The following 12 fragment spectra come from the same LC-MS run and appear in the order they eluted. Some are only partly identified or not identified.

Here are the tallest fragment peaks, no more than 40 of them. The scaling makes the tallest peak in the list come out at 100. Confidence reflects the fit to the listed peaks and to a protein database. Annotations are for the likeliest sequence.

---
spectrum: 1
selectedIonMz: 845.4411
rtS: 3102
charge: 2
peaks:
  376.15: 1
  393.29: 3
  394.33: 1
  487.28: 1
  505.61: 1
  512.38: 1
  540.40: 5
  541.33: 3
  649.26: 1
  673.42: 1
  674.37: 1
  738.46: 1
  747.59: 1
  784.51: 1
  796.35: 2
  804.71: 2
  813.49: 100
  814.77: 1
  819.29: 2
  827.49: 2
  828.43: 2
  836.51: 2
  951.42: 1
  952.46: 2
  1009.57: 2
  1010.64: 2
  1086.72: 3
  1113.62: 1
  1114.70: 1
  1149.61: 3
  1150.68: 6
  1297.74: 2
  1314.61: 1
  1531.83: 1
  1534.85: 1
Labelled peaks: b1 393.29 | b2 540.40
Putative peptide: (+229.16)-YFPGQESQM(+15.99)K(+229.16) with an M+1 precursor (55%)

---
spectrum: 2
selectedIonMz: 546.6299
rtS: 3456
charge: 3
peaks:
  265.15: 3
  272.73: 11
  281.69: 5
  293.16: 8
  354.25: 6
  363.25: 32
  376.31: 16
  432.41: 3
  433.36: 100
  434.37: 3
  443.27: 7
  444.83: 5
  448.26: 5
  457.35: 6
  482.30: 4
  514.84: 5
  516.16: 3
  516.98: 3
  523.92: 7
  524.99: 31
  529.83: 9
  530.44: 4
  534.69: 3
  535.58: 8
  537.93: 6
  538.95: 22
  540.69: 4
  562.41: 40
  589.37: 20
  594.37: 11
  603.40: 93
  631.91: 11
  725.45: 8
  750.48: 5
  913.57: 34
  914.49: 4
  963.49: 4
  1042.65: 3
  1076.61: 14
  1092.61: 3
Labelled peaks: y3-H2O(2+) 272.73 | y3(2+) 281.69 | y4(2+) 363.25 | y1 376.31 | y2 433.36 | y2 13C 434.37 | y5(2+) 444.83 | b8(2+) 457.35 | b9-H2O(2+) 529.83 | b9(2+) 538.95 | parent-H2O(3+) 540.69 | y3 562.41 | b10-H2O(2+) 594.37 | b10(2+) 603.40 | b11(2+) 631.91 | y4 725.45 | b7 750.48 | b8 913.57 | b8 13C 914.49 | b9 1076.61
Putative peptide: LTIHGDLYYEGK(+229.16) (90%)
Source protein: Splicing factor 3B subunit 2 (SF3B2, Q13435)

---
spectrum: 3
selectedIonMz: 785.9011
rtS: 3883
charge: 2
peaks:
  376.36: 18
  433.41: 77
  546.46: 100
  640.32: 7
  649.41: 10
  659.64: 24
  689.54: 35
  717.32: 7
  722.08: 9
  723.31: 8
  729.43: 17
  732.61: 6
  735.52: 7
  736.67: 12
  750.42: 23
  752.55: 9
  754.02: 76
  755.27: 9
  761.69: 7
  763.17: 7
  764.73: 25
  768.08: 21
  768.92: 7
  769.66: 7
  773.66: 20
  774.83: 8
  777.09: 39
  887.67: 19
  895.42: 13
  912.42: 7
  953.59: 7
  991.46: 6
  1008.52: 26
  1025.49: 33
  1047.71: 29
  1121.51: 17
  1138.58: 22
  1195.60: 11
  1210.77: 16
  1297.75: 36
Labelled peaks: y1 376.36 | y2 433.41 | y3 546.46 | y9(2+) 649.41 | y4 659.64 | y10(2+) 729.43 | y5 773.66 | y5 13C 774.83 | parent-H2O(2+) 777.09 | y6 887.67 | b7-NH3 895.42 | b7 912.42 | b8-NH3 1008.52 | b8 1025.49 | y7 1047.71 | b9-NH3 1121.51 | b9 1138.58 | b10 1195.60 | y8 1210.77 | y9 1297.75
Putative peptide: IC(+57.02)SYC(+57.02)NNILGK(+229.16) (99%)
Source protein: LIM domain only protein 7 (LMO7, Q8WWI1)

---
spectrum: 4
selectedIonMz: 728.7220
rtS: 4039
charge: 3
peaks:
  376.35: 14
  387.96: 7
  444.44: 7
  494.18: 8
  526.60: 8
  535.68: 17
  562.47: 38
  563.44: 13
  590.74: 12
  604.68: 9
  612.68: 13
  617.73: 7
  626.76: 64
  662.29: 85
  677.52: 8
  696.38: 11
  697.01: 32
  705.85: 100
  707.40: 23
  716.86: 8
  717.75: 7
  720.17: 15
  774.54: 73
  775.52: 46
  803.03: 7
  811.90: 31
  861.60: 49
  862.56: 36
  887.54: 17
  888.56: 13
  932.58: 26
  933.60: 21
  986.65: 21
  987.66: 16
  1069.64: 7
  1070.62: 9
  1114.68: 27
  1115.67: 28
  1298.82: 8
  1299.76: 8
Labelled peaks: y1 376.35 | b6(2+) 444.44 | b7(2+) 494.18 | y7-H2O(2+) 526.60 | y7(2+) 535.68 | y2 562.47 | y2 13C 563.44 | b9(2+) 626.76 | b10(2+) 662.29 | y3 677.52 | b11-H2O(2+) or y10-H2O(2+) 696.38 | y10(2+) or b11(2+) 705.85 | y4 774.54 | y4 13C 775.52 | b13(2+) 811.90 | y5 861.60 | b6 887.54 | y6 932.58 | b7 986.65 | b7 13C 987.66 | y7 1069.64 | b8 1114.68
Putative peptide: (+229.16)-GTQEELVQHASPDWK(+229.16) with an M+1 precursor (65%); else (+229.16)-GTQ(+0.98)EELVQHASPDWK(+229.16) (25%); else (+229.16)-GTQEELVQ(+0.98)HASPDWK(+229.16) (5%)
Source protein: Zinc finger protein 438 (ZNF438, Q7Z4V0)

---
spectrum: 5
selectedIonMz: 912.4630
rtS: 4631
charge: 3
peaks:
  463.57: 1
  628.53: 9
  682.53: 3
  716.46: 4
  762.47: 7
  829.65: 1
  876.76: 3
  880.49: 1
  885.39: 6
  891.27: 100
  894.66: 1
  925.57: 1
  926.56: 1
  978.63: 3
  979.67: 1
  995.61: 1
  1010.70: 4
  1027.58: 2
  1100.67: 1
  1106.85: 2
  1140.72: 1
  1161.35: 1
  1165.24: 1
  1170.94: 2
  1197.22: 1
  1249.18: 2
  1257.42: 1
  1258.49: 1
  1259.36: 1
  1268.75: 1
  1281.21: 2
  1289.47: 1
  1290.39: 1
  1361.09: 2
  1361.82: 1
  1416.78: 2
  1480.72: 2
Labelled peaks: y12(2+) 628.53 | y6 682.53 | b4 716.46 | y9-H2O 978.63 | y9-H2O 13C 979.67 | y19(2+) 1010.70 | b22(2+) 1281.21 | b11 1480.72
Putative peptide: (+229.16)-LEEDINSSM(+15.99)TN(+0.98)STAASRPPVTLR (30%); else (+229.16)-LEEDIN(+0.98)SSM(+15.99)TNSTAASRPPVTLR (10%)

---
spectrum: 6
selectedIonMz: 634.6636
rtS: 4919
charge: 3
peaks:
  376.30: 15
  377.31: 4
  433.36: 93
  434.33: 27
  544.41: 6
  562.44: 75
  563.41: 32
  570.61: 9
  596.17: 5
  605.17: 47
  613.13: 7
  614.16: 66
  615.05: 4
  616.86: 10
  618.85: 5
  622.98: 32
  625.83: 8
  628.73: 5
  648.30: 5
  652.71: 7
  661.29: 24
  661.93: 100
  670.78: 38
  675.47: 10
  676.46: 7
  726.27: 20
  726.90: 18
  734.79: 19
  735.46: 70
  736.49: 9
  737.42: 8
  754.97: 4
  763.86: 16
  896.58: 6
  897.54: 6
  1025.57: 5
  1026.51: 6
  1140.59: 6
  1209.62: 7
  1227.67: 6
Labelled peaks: y1 376.30 | y1 13C 377.31 | y2 433.36 | y2 13C 434.33 | y3-H2O 544.41 | y3 562.44 | y3 13C 563.41 | b7(2+) 570.61 | b8(2+) 614.16 | b9-H2O(2+) 661.29 | b9(2+) 670.78 | y4 675.47 | b10-H2O(2+) or b10-NH3(2+) 726.27 | b10(2+) 734.79 | b5 896.58 | b6 1025.57 | b8-NH3 1209.62
Putative peptide: (+229.16)-TEYLC(+57.02)ENSLEGK(+229.16) with an M+1 precursor (55%); else (+229.16)-TEYLC(+57.02)EN(+0.98)SLEGK(+229.16) (45%)
Source protein: Vezatin (VEZT, Q9HBM0)

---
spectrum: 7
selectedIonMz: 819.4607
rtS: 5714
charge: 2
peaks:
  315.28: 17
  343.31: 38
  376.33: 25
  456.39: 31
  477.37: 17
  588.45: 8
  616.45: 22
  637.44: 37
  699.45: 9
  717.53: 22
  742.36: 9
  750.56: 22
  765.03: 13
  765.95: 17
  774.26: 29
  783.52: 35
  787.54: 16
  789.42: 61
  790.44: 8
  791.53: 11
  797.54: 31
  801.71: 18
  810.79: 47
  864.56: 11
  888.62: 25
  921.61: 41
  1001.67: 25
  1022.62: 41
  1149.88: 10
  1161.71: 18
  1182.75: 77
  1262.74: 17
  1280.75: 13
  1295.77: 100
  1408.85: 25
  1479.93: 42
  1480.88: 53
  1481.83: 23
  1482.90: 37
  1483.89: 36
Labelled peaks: a1 315.28 | b1 343.31 | y1 376.33 | b2 456.39 | y2 477.37 | a3 588.45 | b3 616.45 | y3 637.44 | b4-H2O 699.45 | b4 717.53 | y4 750.56 | parent-H2O(2+) 810.79 | y5 864.56 | b6 888.62 | y6 921.61 | b7 1001.67 | y7 1022.62 | b8 1161.71 | y8 1182.75 | b9 1262.74 | y9 1295.77
Putative peptide: (+229.16)-ILC(+57.02)TGNLC(+57.02)TK(+229.16) (99%)
Source protein: Vacuolar protein sorting-associated protein 29 (VPS29, Q9UBQ0)

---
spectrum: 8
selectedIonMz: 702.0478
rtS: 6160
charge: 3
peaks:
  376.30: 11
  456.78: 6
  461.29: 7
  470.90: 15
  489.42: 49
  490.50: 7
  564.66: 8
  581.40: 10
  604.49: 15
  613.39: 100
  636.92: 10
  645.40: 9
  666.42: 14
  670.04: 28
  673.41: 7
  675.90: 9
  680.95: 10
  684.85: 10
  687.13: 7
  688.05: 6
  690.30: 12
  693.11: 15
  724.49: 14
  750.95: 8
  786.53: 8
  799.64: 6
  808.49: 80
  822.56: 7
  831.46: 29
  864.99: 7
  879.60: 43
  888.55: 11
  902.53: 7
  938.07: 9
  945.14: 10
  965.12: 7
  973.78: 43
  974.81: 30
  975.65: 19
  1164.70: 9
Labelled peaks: y1 376.30 | b2 461.29 | b6(2+) 470.90 | y2 489.42 | y2 13C 490.50 | y3 604.49 | b9(2+) 613.39 | b11(2+) 750.95 | b12-H2O(2+) 799.64 | b12(2+) 808.49 | y12(2+) 822.56 | b13(2+) 864.99 | y5 879.60 | y13(2+) 902.53 | y8 1164.70
Putative peptide: (+229.16)-AC(+57.02)PRPEGLN(+0.98)FQDLK(+229.16) (95%)
Source protein: Replication protein A 32 kDa subunit (RPA2, P15927)

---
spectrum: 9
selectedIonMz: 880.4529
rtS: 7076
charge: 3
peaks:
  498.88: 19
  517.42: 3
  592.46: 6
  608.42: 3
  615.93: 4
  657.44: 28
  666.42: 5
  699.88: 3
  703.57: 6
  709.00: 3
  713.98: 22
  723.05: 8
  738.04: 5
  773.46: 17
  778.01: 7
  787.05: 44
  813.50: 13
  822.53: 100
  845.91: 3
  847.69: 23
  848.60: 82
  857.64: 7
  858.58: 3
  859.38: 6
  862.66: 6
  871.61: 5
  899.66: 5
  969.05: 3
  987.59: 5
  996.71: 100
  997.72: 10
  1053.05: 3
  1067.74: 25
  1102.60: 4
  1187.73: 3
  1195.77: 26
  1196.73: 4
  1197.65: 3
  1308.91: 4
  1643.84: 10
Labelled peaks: y10(2+) 498.88 | y5 517.42 | b4-H3PO4 592.46 | b9(2+) 615.93 | b10-H2O(2+) 657.44 | b10(2+) 666.42 | y7 703.57 | b11-H2O(2+) 713.98 | b11(2+) 723.05 | b12-H3PO4(2+) 738.04 | b13-H3PO4(2+) 773.46 | b12-H2O(2+) 778.01 | b12(2+) 787.05 | b13-H2O(2+) 813.50 | b13(2+) 822.53 | y9 899.66 | b16(2+) 969.05 | b7 987.59 | y10 996.71 | y10 13C 997.72 | b18-H2O(2+) 1053.05 | y11 1067.74 | b8 1102.60 | y12 1195.77 | y12 13C 1196.73 | y13 1308.91 | b13 1643.84
Putative peptide: (+229.16)-GHVS(+79.97)PAEDQTIQAPPVSVSALAR (80%)

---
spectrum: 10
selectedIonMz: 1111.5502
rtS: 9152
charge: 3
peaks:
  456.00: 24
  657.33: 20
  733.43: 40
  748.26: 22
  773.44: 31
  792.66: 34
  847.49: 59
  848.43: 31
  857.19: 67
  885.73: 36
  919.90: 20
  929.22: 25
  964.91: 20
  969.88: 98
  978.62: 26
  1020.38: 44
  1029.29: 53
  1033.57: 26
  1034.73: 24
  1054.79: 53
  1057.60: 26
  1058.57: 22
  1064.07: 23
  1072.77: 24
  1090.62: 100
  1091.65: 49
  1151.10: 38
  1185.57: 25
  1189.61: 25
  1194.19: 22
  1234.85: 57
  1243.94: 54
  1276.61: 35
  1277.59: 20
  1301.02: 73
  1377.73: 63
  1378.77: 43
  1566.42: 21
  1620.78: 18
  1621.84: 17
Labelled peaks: b7(2+) 456.00 | y6 733.43 | b6 773.44 | b14(2+) 792.66 | y7 847.49 | y7 13C 848.43 | b15(2+) 857.19 | b16(2+) 885.73 | b17(2+) 929.22 | b18(2+) 978.62 | b19(2+) 1029.29 | y9 1033.57 | y21(2+) 1054.79 | b8 1057.60 | b8 13C 1058.57 | b20(2+) 1072.77 | y10 1090.62 | y10 13C 1091.65 | b23-H2O(2+) or b23-NH3(2+) 1185.57 | y11 1189.61 | b23(2+) 1194.19 | b24-H2O(2+) 1234.85 | b24(2+) 1243.94 | y12 1276.61 | y12 13C 1277.59 | b25(2+) 1301.02 | y13 1377.73 | y13 13C 1378.77 | y16 1620.78 | y16 13C 1621.84
Putative peptide: (+229.16)-TEQGGAHFS(-18.01)VSSLAEGSVTSVGSVNPAENFR (55%); else (+229.16)-TEQGGAHFSVSS(-18.01)LAEGSVTSVGSVNPAENFR (15%); else (+229.16)-TEQGGAHFSVS(-18.01)SLAEGSVTSVGSVNPAENFR (15%)

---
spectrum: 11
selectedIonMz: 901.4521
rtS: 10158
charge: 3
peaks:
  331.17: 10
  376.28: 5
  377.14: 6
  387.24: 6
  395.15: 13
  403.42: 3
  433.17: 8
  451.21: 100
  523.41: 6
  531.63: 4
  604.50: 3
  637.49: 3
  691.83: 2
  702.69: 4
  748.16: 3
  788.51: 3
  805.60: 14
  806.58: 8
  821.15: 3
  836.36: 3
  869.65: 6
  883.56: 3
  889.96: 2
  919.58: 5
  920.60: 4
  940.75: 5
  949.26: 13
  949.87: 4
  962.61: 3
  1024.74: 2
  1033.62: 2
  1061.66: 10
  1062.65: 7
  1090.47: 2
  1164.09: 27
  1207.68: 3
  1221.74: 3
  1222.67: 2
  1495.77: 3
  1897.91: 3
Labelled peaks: y1 376.28 | y5(2+) 403.42 | y2 523.41 | y8(2+) 604.50 | y3 637.49 | b11(2+) 748.16 | y5-NH3 788.51 | y5 805.60 | y5 13C 806.58 | y11(2+) 821.15 | y6 919.58 | b14(2+) 949.26 | b7 962.61 | b8 1061.66 | b8 13C 1062.65 | y8 1207.68 | b9 1221.74 | b9 13C 1222.67
Putative peptide: (+229.16)-ALSTSC(+57.02)LVC(+57.02)C(+57.02)LC(+57.02)QNPANFK(+229.16) with an M+1 precursor (85%); else (+229.16)-ALSTSC(+57.02)LVC(+57.02)C(+57.02)LC(+57.02)QN(+0.98)PANFK(+229.16) (10%)
Source protein: Retinoic acid-induced protein 1 (RAI1, Q7Z5J4)

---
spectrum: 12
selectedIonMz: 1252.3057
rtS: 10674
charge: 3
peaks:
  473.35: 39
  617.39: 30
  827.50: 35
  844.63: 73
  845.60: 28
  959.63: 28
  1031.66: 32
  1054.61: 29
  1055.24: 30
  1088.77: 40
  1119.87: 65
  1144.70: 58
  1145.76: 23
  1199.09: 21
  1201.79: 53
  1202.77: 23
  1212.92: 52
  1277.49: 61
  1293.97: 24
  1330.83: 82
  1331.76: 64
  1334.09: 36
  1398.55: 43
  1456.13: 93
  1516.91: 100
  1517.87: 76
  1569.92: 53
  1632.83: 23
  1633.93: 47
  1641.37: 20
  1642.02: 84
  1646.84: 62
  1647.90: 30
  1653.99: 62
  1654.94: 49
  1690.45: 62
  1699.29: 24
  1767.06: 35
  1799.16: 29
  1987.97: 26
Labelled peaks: b2 473.35 | b4 617.39 | y11(2+) 827.50 | y5 844.63 | y5 13C 845.60 | y6 959.63 | b8 1031.66 | y15(2+) 1055.24 | y7 1088.77 | b20(2+) 1119.87 | b9 1144.70 | b9 13C 1145.76 | y8 1201.79 | y8 13C 1202.77 | b21(2+) or y19(2+) 1212.92 | b22(2+) 1277.49 | y9 1330.83 | y9 13C 1331.76 | b23(2+) 1334.09 | b24(2+) 1398.55 | b25(2+) 1456.13 | y10 1516.91 | y10 13C 1517.87 | y26(2+) 1569.92 | y28-H2O(2+) 1632.83 | b28(2+) 1633.93 | y28(2+) 1642.02 | b15 1646.84 | b15 13C 1647.90 | y11 1653.99 | y11 13C 1654.94 | b29(2+) 1690.45 | y29(2+) 1699.29 | y12 1767.06
Putative peptide: (+229.16)-QDGSPSTELVSGGSDN(+0.98)QVIHWEIEDNQLLK(+229.16) (55%); else (+229.16)-QDGSPSTELVSGGSDNQVIHWEIEDNQLLK(+229.16) with an M+1 precursor (20%); else (+229.16)-QDGSPSTELVSGGSDNQ(+0.98)VIHWEIEDNQLLK(+229.16) (15%)
Source protein: Elongator complex protein 2 (ELP2, Q6IA86)

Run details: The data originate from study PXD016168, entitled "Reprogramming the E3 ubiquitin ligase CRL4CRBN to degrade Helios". Material from Homo sapiens was analysed. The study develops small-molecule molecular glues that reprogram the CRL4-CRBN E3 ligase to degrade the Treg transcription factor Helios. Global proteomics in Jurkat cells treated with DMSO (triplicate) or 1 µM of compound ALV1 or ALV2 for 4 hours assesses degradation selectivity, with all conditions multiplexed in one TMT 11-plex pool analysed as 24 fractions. Recorded for this sample: run type: fraction series; strain: Jurkat; material: cells; health: T-cell acute lymphoblastic leukemia cell line; time: 4 hours; tmt channels: vehicle (DMSO) x3, ALV1 1 µM, ALV2 1 µM; fraction: 17. Proteolytic enzyme: trypsin. Acquisition: CID on Orbitrap Fusion Lumos. Fragments were measured at unit resolution, so match them within 0.5 m/z.